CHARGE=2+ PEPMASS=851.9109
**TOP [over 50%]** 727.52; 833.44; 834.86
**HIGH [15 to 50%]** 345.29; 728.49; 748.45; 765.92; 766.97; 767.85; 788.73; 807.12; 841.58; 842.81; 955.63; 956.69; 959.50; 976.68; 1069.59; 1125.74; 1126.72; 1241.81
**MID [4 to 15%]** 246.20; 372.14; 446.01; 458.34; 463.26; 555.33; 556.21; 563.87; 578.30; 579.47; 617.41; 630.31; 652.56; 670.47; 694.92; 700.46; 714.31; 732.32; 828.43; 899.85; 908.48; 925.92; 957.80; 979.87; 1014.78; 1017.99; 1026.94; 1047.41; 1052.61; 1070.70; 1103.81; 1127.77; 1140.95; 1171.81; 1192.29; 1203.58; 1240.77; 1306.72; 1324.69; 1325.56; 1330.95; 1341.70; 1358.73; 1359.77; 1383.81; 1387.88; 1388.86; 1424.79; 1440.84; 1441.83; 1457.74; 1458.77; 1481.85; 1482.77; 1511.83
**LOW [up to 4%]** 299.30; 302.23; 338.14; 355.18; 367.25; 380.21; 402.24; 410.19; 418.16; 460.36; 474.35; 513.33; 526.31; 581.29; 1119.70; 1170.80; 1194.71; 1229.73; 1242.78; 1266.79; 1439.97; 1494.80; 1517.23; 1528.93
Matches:
#1 SNNFDGLNNPD[+57.0215]IVAR (90%)
Modified residues: carbamidomethylation on D11; Chemical formula: C71H111N23O26; Theoretical neutral mass: 1701.8071 Da; Precursor error: +0.1 ppm; Explained intensity: 39%; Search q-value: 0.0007; Measured neutral mass: 1701.807 Da; Order not shown by the fragments: S1-N3, G6-L7, P10-D11
Fragment matches:
y2: 246.20
b3-NH3: 299.30
y3: 345.29
y4: 458.34
b4: 463.26
b5: 578.30
b6-H2O: 617.41
y6: 727.52
y6 13C: 728.49
b7: 748.45
y7: 841.58
y8: 955.63
y8 13C: 956.69
b9-NH3: 959.50
b9: 976.68
y10: 1125.74
y10 13C: 1126.72
y11: 1240.77
b12-NH3: 1341.70
b12: 1358.73
y12: 1387.88
b13-NH3: 1440.84
b13-NH3 13C: 1441.83
b13: 1457.74
b13 13C: 1458.77
b14-NH3: 1511.83
b14: 1528.93

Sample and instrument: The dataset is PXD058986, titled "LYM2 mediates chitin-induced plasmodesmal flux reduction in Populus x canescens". The sample was taken from Populus tremula x Populus alba. Leaf extract chitin magnetic-bead pull-down, SDS-PAGE, excised gel region in-gel trypsin digest, C18 stage tip; nanoLC on Acclaim PepMap RSLC, Orbitrap Velos Pro, data-dependent top15 CID in ion trap (MaxQuant peak lists). Conditions of this sample: strain: INRA 717-1B4; material: leaf; extract: chitin bead affinity pull-down, SDS-PAGE gel slice in-gel tryptic digest. Proteolysis: trypsin. The data come from LTQ Orbitrap Velos. The fragment scans are low resolution (about ±0.5 m/z).